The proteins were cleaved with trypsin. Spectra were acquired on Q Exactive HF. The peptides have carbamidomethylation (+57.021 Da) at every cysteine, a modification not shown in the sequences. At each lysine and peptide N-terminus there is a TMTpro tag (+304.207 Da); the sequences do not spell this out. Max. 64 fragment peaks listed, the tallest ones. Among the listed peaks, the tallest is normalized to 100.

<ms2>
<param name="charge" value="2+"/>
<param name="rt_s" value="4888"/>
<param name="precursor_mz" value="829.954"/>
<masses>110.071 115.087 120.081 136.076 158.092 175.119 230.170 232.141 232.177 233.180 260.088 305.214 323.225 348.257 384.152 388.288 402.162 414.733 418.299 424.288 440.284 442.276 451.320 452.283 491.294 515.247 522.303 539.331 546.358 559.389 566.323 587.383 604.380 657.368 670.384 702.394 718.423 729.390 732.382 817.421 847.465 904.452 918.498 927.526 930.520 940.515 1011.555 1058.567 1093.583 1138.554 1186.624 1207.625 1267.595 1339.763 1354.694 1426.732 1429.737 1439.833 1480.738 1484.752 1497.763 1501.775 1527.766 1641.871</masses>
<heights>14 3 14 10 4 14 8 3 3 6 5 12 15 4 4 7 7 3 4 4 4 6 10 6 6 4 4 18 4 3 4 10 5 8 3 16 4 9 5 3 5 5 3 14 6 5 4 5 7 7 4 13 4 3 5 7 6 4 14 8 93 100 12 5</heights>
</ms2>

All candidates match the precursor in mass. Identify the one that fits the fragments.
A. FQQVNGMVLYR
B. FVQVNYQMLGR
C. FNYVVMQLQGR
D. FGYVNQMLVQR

Best fit: C
The b and y ion matches total 3 for A, 4 for B, 12 for C and 3 for D.

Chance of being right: 0.99
Matched peaks:
m/z 120.081: Imm-F
m/z 136.076: Imm-Y
m/z 158.092: y1-NH3+
m/z 175.119: y1+
m/z 232.141: y2+
m/z 305.214: tag ion
m/z 424.288: a1+
m/z 452.283: b1+
m/z 566.323: b2+
m/z 729.390: b3+
m/z 732.382: y6+
m/z 927.526: b5+
m/z 930.520: y8+
m/z 1058.567: b6+
m/z 1093.583: y9+
m/z 1186.624: b7+
m/z 1207.625: y10+